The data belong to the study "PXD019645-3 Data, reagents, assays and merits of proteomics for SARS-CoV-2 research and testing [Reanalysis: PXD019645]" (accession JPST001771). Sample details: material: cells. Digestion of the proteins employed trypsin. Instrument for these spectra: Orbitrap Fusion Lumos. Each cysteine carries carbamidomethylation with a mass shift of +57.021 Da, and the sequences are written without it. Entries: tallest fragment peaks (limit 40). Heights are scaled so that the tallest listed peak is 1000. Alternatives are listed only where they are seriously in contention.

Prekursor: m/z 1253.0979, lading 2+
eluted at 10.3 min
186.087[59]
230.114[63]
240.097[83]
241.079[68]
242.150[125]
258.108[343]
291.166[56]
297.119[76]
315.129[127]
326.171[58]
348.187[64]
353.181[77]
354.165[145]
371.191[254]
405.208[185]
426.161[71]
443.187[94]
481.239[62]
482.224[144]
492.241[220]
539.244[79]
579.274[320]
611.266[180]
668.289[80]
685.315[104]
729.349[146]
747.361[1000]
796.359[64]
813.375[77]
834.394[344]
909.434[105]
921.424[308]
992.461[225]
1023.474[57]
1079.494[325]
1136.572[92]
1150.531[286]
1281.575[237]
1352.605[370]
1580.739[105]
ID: QEIQEGQINIAMASASSPASSGGSGK
Match probability: 99%
Modified residues: none
Calculated monoisotopic mass: 2504.1813 Da
Error: -0.0 ppm
Share of listed intensity explained: 93%
Bonds covered: 17 of 25
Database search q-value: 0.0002
Order not shown by the fragments: Q1-E2, Q4-G6, I8-I10, P18-A19, S24-K26
Interpreted peaks:
186.087[59] [internal-GQ]
230.114[63] [a2]
240.097[83] [b2-18]
241.079[68] [b2-17]
242.150[125] [internal-IQ]
258.108[343] [b2]
291.166[56] [y3]
297.119[76] [internal-QEG-18]
315.129[127] [internal-QEG]
326.171[58] [?]
348.187[64] [y4]
353.181[77] [b3-18]
354.165[145] [b3-17]
371.191[254] [b3]
405.208[185] [y5]
426.161[71] [?]
443.187[94] [internal-QEGQ]
481.239[62] [b4-18]
482.224[144] [b4-17]
492.241[220] [y6]
539.244[79] [?]
579.274[320] [y7]
611.266[180] [b5-17]
668.289[80] [b6-17]
685.315[104] [b6]
729.349[146] [y9-18]
747.361[1000] [y9]
796.359[64] [?]
813.375[77] [b7]
834.394[344] [y10]
909.434[105] [b8-17]
921.424[308] [y11]
992.461[225] [y12]
1023.474[57] [b9-17]
1079.494[325] [y13]
1136.572[92] [?]
1150.531[286] [y14]
1281.575[237] [y15]
1352.605[370] [y16]
1580.739[105] [?]